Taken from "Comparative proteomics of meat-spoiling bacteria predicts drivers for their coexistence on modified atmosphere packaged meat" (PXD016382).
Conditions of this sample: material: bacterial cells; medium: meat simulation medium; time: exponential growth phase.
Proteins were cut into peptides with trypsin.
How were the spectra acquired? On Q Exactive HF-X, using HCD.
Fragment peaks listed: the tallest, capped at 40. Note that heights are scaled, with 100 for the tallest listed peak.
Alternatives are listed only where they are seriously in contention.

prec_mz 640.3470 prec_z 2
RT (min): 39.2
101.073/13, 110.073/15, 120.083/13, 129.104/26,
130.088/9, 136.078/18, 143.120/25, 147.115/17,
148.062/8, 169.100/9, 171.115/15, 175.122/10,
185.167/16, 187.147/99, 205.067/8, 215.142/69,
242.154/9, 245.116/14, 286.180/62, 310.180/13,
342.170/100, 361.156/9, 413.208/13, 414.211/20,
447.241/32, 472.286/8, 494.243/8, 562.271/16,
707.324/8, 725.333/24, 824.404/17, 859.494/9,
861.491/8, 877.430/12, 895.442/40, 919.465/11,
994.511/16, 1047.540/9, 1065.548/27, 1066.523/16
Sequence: TLAVAVYN(deam)HYK
Posterior probability: 99%
Alternatives: none
Modified residues: deamidation on N8
Chemical formula: C60H90N14O17
Monoisotopic mass: 1278.6608 Da
Precursor mass error: +14.5 ppm
Intensity explained: 63%
Order not fixed by the main ion series: T1-L2
Assignments:
110.073  H immonium
129.104  y1-H2O
130.088  y1-NH3
136.078  Y immonium
143.120  internal AV-CO
147.115  y1
171.115  internal AV
187.147  a2
215.142  b2
242.154  internal AVA
286.180  b3
310.180  y2
447.241  y3
562.271  y4
725.333  y5
824.404  y6
895.442  y7
994.511  y8
1065.548  y9